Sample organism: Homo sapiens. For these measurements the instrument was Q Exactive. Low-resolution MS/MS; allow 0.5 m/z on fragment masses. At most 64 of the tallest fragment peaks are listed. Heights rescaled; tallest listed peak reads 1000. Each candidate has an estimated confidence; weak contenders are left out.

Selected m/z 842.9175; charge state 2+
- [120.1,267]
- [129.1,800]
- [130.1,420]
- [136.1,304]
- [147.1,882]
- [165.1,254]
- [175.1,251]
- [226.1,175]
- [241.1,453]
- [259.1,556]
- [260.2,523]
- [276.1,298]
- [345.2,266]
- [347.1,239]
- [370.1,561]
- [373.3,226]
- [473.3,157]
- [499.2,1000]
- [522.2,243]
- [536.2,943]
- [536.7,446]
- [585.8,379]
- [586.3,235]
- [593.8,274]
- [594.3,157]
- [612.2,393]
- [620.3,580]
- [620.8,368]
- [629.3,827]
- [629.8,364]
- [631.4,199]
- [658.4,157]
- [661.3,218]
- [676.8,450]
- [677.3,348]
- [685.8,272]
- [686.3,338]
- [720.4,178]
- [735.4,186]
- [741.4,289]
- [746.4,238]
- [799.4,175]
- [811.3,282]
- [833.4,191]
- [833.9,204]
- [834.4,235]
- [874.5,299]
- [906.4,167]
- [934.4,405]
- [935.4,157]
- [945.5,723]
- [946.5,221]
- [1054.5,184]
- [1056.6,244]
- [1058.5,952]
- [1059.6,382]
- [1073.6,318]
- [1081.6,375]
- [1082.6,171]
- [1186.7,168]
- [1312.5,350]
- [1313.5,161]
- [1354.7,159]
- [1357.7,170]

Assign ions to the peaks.
y1+ = 147.1, y3+ = 347.1, b6+ = 746.4, b8+ = 945.5, b8++ = 473.3, b9+ = 1058.5, y1-H2O+ = 129.1, b7-H2O+ = 799.4, b11-H3PO4++ = 620.8, b10++ or y11-H3PO4++ = 586.3, precursor-H2O++ = 833.9, b8+ 13C = 946.5, b9+ 13C = 1059.6

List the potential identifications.
KKC(cam)AEEAQLIS(ph)SLK - 85% / KMLQKIVS(ph)NC(cam)ANAK - 10%

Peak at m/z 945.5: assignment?
m/z 945.5 represents b8+, namely the first 8 residues (KKCAEEAQ), charge 1+.